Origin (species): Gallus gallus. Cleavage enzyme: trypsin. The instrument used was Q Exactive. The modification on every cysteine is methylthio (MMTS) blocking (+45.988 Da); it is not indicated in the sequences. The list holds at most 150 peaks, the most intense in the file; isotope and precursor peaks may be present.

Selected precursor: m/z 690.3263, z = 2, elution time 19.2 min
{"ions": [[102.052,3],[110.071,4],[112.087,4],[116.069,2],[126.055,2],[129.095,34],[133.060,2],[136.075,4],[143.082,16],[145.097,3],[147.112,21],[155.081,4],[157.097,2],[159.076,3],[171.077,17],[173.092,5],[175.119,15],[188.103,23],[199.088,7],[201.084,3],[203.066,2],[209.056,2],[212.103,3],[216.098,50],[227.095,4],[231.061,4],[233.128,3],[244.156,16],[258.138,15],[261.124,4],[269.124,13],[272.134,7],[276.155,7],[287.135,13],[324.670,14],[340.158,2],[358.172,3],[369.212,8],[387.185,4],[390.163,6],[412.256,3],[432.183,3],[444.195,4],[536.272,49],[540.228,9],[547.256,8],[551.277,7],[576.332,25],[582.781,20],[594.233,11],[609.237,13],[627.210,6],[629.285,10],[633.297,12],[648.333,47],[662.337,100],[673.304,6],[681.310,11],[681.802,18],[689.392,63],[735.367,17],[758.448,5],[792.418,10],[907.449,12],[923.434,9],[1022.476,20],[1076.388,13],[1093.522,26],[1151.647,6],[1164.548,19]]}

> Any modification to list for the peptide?
No, there is none to report.

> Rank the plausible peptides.
NTAADDKQPYEK
Probability correct: 0.99

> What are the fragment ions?
mz,ion
136.075,immonium Y
143.082,int AA
145.097,int TA-CO
147.112,y1
155.081,int TA-H2O
173.092,int TA
188.103,a2
203.066,int DD-CO
216.098,b2
231.061,int DD
233.128,int PY-CO
261.124,int PY
269.124,b3-H2O
276.155,y2
287.135,b3
340.158,b4-H2O
358.172,b4
390.163,int PYE
536.272,y4
547.256,y9++
582.781,y10++
633.297,y11++
681.310,p-H2O++
681.802,p-NH3++
792.418,y6
907.449,y7
923.434,b9-H2O
1022.476,y8
1093.522,y9
1164.548,y10

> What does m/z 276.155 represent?
What appears at m/z 276.155 is y2, namely the last 2 residues (EK), charge 1+.